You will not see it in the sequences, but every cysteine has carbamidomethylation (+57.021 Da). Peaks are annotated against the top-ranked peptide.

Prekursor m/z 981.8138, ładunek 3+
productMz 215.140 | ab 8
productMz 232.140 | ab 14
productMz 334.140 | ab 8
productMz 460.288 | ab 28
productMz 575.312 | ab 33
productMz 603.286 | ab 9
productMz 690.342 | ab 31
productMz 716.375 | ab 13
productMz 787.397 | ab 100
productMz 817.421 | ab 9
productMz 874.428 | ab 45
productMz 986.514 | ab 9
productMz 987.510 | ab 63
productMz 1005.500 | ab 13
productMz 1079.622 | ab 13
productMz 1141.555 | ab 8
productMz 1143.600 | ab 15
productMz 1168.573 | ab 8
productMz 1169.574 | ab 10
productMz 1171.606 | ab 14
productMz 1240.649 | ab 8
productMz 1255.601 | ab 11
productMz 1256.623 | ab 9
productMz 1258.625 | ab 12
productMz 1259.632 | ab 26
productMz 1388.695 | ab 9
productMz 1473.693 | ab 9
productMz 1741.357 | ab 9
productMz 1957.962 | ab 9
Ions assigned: y4+ = 460.288 | y5+ +D = 575.312 | y6+ +N(deam) = 690.342 | y7+ +P = 787.397 | y8+ +S = 874.428 | y9+ +L = 987.510 | y11+ +GV = 1143.600 | y12+ +D = 1258.625 | b5+ = 603.286 | b6+ +L = 716.375 | b7+ +T = 817.421 | b9+ +ST = 1005.500 | b10+ +Y = 1168.573 | b11+ +S = 1255.601 | internal LT = 215.140 | b10+ isotope = 1169.574
Likeliest peptide: RMDSLLTSTYSSETLDGVLSPN(deam)DTLAR (low); or RMDSILTSTYSSETLDGVLSPN(deam)DTLAR (low)
Neutral mass: 2942.420 Da

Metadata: Organism: Microbacterium sp. Sample conditions: strain: HG3. Protein digestion was performed with trypsin. Spectra from Q Exactive HF.